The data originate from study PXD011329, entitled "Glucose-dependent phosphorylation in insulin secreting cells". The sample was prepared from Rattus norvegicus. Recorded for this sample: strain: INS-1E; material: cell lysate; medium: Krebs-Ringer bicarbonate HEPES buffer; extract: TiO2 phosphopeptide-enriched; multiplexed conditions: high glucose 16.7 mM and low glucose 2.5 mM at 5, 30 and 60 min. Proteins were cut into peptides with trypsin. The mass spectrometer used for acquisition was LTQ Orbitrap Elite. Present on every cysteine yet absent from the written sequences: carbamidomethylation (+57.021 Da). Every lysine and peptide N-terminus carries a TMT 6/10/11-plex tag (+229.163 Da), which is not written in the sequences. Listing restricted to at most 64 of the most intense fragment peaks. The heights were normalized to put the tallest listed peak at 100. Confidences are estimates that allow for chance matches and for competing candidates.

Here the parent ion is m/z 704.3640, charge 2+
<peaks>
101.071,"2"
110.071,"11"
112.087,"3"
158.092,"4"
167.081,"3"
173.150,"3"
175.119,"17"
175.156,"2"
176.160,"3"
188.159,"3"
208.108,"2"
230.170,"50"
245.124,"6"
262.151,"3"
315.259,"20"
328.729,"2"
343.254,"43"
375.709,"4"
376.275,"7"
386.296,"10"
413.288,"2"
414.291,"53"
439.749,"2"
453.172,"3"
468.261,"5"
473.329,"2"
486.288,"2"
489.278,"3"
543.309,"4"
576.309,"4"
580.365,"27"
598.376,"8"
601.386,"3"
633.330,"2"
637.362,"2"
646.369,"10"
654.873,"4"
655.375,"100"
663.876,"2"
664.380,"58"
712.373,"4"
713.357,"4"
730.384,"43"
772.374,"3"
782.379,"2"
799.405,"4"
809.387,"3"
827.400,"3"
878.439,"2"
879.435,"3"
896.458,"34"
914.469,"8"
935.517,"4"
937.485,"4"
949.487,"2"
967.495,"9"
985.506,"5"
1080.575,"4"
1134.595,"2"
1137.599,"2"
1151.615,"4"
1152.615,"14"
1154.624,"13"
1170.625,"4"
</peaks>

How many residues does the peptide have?
12 residues long.

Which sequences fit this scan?
1) LAPS(ph)PGSGGLSR (almost certain)

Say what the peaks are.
[(655.375, "parent-H3PO4²⁺"), (414.291, "b2"), (230.170, "whole tag"), (730.384, "y8"), (343.254, "b1"), (896.458, "y10-H3PO4"), (580.365, "b4-H3PO4"), (315.259, "a1"), (175.119, "y1"), (386.296, "a2"), (967.495, "y11-H3PO4"), (245.124, "y2-NH3"), (799.405, "y9-H3PO4"), (935.517, "b9-H3PO4"), (576.309, "y6"), (712.373, "y8-H2O"), (713.357, "y8-NH3"), (158.092, "y1-NH3"), (112.087, "Imm-R-NH3"), (489.278, "y5"), (262.151, "y2"), (633.330, "y7")]

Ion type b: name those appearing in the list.
b1 and b2.